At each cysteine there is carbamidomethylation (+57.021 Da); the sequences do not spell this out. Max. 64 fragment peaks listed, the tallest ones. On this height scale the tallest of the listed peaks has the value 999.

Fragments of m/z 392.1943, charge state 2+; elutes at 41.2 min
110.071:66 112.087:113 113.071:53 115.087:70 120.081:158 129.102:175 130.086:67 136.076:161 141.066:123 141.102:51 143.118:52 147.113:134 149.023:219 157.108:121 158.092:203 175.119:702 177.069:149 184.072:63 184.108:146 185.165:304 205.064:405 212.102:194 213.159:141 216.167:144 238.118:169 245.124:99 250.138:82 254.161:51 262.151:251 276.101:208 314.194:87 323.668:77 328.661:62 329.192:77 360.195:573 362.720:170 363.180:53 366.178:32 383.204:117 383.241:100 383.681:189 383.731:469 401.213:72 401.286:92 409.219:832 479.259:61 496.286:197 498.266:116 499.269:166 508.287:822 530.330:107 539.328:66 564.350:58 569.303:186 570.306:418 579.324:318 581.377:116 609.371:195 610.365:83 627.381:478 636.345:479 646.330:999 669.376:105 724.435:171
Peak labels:
  112.087 immonium R-NH3
  120.081 immonium F
  141.066 b2-CH4SO
  157.108 y1-H2O
  158.092 y1-NH3
  175.119 y1
  177.069 a2
  205.064 b2
  212.102 b3-CH4SO
  245.124 y2-NH3
  262.151 y2
  276.101 b3
  360.195 p-CH4SO++
  383.681 p-NH3++
  409.219 y3
  508.287 y4
  579.324 y5
  636.345 y6
Putative peptide: M(+15.99)GAVFSR (prob. 0.99)
Mods: oxidation on M1; Elemental formula: C33H54N10O10S; Theoretical neutral mass: 782.3745 Da; Precursor error: -0.6 ppm; Explained intensity: 46%; Backbone bonds with an ion: 6 of 6; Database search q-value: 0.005; Measured neutral mass: 782.374 Da

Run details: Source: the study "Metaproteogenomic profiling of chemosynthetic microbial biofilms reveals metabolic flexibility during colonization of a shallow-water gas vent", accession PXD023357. Digestion was done with trypsin.